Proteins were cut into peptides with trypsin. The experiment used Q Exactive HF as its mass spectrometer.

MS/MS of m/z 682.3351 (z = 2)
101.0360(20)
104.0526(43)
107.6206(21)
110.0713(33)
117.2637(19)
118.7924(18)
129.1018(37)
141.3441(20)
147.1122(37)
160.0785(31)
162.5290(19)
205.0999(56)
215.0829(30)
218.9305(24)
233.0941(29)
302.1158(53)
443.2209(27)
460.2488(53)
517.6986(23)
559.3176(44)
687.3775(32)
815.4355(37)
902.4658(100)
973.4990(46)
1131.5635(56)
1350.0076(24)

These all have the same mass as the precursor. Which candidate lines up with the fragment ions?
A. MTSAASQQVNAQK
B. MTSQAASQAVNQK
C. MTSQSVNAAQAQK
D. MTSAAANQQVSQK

The answer is MTSAASQQVNAQK, option A. Tally of matched b and y ions: 9 for A, 5 for B, 3 for C and 5 for D.

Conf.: 99%
Interpreted peaks: 147.1122 (y1), 460.2488 (y4), 559.3176 (y5), 687.3775 (y6), 815.4355 (y7), 902.4658 (y8), 973.4990 (y9), 1131.5635 (y11), 233.0941 (b2), 129.1018 (y1-H2O), 443.2209 (y4-NH3), 215.0829 (b2-H2O), 302.1158 (b3-H2O), 205.0999 (a2), 104.0526 (Imm-M)